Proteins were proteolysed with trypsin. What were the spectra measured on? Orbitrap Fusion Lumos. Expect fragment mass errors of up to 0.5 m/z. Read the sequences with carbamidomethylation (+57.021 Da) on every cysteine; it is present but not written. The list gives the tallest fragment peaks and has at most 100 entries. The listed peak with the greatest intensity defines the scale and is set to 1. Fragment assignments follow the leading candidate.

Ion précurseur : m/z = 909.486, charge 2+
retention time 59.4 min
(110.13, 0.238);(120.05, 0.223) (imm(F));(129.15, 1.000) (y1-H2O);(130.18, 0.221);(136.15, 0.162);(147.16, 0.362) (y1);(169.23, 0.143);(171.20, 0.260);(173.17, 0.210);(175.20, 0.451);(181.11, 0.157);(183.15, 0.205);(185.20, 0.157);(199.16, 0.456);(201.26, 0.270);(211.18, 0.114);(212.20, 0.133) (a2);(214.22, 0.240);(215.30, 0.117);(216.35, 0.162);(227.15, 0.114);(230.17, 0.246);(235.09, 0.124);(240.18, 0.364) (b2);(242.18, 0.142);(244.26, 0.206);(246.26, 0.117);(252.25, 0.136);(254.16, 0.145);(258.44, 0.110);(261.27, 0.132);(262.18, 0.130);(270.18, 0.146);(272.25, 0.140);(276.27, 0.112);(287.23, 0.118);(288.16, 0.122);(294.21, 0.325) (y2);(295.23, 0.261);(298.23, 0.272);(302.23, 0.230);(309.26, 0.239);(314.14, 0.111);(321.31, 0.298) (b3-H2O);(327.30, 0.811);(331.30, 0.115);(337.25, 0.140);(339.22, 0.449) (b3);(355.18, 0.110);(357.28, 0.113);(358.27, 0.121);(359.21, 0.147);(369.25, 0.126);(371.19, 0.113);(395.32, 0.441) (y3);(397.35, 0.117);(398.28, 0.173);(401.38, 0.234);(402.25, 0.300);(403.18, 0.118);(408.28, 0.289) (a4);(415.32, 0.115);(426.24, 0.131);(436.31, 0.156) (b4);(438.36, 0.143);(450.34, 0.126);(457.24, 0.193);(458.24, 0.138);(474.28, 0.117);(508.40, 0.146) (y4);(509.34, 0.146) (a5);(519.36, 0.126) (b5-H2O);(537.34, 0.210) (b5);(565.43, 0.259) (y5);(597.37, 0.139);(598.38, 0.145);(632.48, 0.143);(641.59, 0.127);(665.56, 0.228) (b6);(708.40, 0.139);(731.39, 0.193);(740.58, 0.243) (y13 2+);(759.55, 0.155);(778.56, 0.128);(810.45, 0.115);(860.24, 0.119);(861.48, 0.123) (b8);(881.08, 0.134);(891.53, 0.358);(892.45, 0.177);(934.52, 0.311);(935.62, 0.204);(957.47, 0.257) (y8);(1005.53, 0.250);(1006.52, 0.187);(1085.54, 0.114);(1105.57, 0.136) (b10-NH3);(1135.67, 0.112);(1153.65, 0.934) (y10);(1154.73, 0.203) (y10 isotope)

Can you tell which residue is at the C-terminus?
Lysine [K].

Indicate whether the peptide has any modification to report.
Yes, the peptide bears cyclisation to pyroglutamate on the N-terminus.

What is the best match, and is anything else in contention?
[Gln->pyro-Glu]-QKVPTKPVTCMGLTFK
Conf.: firm

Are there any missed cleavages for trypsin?
Total missed: 1 (after K2).

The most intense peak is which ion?
m/z 129.15 is identified as y1-H2O, representing the last residue (K), charge 1+ after loss of water.